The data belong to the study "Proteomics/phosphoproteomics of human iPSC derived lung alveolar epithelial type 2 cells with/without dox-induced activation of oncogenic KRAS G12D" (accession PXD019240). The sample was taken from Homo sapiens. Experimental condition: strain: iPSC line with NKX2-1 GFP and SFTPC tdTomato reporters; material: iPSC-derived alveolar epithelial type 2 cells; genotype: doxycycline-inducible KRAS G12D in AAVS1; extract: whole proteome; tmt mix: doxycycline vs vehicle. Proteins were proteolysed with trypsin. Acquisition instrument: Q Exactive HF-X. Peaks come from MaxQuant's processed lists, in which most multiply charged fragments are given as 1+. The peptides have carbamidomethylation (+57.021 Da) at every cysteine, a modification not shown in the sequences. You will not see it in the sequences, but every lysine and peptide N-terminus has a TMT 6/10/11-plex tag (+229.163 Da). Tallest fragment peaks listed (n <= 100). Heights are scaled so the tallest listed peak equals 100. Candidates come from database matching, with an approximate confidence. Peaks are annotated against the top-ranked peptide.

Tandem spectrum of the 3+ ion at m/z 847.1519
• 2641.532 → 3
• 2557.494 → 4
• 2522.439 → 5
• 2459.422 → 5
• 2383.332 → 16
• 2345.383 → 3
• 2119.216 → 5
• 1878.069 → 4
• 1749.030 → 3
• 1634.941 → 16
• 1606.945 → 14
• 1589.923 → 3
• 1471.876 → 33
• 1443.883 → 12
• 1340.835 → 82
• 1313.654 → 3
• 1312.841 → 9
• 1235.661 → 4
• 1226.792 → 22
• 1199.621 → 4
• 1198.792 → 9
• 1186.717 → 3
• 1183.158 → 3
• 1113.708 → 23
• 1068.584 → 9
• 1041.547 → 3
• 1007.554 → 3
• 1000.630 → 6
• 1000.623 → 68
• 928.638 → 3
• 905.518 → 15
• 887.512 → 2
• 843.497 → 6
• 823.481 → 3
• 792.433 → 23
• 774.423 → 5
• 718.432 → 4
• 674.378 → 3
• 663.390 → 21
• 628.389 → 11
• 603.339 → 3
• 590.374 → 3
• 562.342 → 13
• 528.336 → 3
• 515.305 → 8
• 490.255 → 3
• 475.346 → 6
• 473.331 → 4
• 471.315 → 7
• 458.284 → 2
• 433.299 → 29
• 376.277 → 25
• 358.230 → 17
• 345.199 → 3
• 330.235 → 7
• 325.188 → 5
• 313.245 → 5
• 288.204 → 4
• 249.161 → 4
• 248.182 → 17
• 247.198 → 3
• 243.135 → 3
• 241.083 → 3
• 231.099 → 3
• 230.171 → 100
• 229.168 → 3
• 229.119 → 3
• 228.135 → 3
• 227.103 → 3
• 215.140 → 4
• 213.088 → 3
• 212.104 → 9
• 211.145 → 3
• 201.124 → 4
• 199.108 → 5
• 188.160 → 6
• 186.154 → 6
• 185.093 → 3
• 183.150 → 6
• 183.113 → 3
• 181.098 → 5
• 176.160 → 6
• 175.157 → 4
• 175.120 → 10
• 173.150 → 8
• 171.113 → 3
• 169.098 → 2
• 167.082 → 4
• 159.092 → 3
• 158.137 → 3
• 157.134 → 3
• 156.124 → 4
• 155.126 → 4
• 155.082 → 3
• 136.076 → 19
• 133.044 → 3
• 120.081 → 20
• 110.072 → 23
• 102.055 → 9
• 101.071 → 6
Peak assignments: 101.071 (Imm-Q); 102.055 (Imm-E); 136.076 (Imm-Y); 171.113 (internal LG); 201.124 (internal DL-28); 213.088 (internal ET-18); 215.140 (internal IE-28); 228.135 (internal LN); 229.119 (internal DL); 230.171 (whole tag); 231.099 (internal ET); 243.135 (internal IE); 330.235 (a1); 358.230 (b1); 376.277 (y1); 433.299 (y2); 471.315 (b2); 528.336 (b3); 562.342 (y3); 663.390 (y4); 774.423 (y5-18); 792.433 (y5); 887.512 (y6-18); 905.518 (y6); 1000.623 (b5); 1068.584 (y7); 1113.708 (b6); 1198.792 (a7); 1199.621 (y8); 1226.792 (b7); 1312.841 (a8); 1313.654 (y9); 1340.835 (b8); 1443.883 (a9); 1471.876 (b9); 1606.945 (a10); 1634.941 (b10)
Rank 1: QLGKDLLNMYIETEGK
Conf.: 0.99
Formula: C105[13C]12H194N23[15N]3O33S
Theoretical neutral mass: 2538.4336 Da
Precursor error: +0.1 ppm
Intensity explained: 66%
Bond coverage: 14 of 15
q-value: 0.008
Species: Homo sapiens
Precursor neutral mass: 2538.434 Da
Specificity: one end was not made by the enzyme